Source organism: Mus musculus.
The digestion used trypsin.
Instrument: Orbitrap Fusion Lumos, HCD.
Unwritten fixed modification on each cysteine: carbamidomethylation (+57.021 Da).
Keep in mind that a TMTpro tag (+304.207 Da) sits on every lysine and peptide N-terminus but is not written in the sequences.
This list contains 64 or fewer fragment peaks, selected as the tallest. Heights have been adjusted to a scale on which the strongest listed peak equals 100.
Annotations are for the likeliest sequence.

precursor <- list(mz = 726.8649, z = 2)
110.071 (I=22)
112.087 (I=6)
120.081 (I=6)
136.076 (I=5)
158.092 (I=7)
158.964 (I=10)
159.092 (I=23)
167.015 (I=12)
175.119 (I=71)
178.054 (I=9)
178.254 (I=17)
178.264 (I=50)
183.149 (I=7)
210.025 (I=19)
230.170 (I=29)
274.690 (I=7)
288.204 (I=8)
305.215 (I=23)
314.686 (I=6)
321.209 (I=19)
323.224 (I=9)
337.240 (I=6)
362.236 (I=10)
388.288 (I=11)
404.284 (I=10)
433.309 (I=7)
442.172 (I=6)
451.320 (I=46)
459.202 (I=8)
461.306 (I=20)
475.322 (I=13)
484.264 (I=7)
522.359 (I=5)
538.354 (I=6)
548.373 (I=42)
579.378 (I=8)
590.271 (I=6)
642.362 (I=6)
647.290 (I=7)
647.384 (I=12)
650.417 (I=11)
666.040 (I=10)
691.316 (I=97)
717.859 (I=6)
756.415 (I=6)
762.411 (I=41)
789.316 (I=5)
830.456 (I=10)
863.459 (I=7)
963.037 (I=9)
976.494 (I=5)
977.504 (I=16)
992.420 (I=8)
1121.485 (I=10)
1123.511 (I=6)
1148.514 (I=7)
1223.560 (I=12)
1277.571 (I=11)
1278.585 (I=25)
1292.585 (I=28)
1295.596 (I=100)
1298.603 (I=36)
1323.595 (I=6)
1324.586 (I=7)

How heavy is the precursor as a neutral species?
1451.715 Da; that is (m/z − 1.00728) times 2.

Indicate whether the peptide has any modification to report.
None to report.

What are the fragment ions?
[(175.119, "y1"), (590.271, "y4"), (691.316, "y5"), (992.420, "y7"), (362.236, "b1"), (461.306, "b2"), (647.384, "b3"), (762.411, "b4"), (863.459, "b5"), (977.504, "b6"), (158.092, "y1-17"), (459.202, "y3-17"), (789.316, "y6-17"), (433.309, "a2"), (717.859, "parent-18(2+)"), (112.087, "imm(R-17)"), (159.092, "imm(W)"), (305.215, "intact tag")]

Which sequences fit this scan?
GVWDTNWDR (confidence 0.99)

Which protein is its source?
Serine/threonine-protein phosphatase PGAM5, mitochondrial (Pgam5, Q8BX10), residues 55 to 63.

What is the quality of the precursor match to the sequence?
A theoretical m/z of 726.8632 puts the error at +2.4 ppm.

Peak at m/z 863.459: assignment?
What appears at m/z 863.459 is b5, namely the first 5 residues (GVWDT), charge 1+.

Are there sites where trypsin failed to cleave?
Missed sites: 0.